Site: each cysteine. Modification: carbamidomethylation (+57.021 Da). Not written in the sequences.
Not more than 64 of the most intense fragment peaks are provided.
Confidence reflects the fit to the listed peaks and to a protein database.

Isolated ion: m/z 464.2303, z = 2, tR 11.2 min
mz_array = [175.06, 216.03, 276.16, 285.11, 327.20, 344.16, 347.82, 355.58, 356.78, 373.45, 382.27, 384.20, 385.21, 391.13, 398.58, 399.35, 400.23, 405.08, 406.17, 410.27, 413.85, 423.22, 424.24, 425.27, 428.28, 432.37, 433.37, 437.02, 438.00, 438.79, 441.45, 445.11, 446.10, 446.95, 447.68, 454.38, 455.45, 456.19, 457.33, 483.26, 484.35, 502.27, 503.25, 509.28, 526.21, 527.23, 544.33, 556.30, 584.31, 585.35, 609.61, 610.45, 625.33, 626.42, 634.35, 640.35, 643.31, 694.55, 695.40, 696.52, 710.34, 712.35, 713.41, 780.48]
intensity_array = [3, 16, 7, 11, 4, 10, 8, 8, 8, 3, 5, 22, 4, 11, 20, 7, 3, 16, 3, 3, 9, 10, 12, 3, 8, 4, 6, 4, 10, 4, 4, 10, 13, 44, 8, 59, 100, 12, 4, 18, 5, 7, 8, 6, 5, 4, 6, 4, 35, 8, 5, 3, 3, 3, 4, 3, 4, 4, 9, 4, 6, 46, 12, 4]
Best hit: TNQTVVHE - 0.99
Mods: none
Formula: C38H62N12O15
Calculated mass: 926.4458 Da
Share of listed intensity explained: 49%
Order taken from the database: none
Assignments: 455.45 parent-H2O²⁺, 712.35 y6, 584.31 y5, 384.20 y3, 483.26 y4, 216.03 b2, 713.41 y6 M+1, 285.11 y2, 344.16 b3, 445.11 b4, 413.85 y7²⁺, 695.40 y6-NH3, 347.82 y6-H2O²⁺, 585.35 y5 M+1, 544.33 b5, 526.21 b5-H2O, 484.35 y4 M+1, 327.20 b3-NH3, 696.52 y6-NH3 M+1, 643.31 b6, 780.48 b7, 385.21 y3 M+1, 625.33 b6-H2O

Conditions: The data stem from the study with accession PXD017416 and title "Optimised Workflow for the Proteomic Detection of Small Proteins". The sample is from Bacillus subtilis subsp. subtilis str. 168. Recorded for this sample: strain: 168 trp+; material: cells (intracellular proteins); extract: Arg-C digest; method: LTQ Orbitrap Elite, CID. Fragmentation method: CID. Low-resolution MS/MS; allow 0.5 m/z on fragment masses.